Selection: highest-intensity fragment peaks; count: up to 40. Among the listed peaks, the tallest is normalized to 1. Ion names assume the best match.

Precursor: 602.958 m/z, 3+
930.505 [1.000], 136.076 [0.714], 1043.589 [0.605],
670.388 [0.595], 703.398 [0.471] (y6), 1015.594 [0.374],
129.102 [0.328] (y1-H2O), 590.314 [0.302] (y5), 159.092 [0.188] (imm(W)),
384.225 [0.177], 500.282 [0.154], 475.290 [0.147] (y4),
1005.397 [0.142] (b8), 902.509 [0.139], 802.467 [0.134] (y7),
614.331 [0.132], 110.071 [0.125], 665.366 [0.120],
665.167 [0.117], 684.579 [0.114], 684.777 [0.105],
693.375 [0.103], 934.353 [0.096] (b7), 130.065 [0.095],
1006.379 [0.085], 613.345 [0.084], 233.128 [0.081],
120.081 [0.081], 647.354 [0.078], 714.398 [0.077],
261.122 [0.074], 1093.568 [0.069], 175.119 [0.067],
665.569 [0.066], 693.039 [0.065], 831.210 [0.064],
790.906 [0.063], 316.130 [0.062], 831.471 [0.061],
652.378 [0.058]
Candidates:
* MKEEDWDAVLDTNLK	probable
Modifications: none
Calculated mass: 1805.8506 Da
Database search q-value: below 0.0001
Protein: 3-oxoacyl-[acyl-carrier-protein] reductase (Amuc_0994, B2UQT7)
Location: 103-117
Order taken from the database: M1-D7, T12-K15

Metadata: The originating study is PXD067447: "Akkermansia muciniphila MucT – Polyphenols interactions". The sample derives from Akkermansia muciniphila ATCC BAA-835. Sample details: strain: MucT (ATCC BAA-835); material: cells; medium: basal medium; treatment: vehicle control; time: 21 h. Peptides were produced with trypsin as the protease. Fragmentation by HCD; spectra measured on Orbitrap Exploris 480.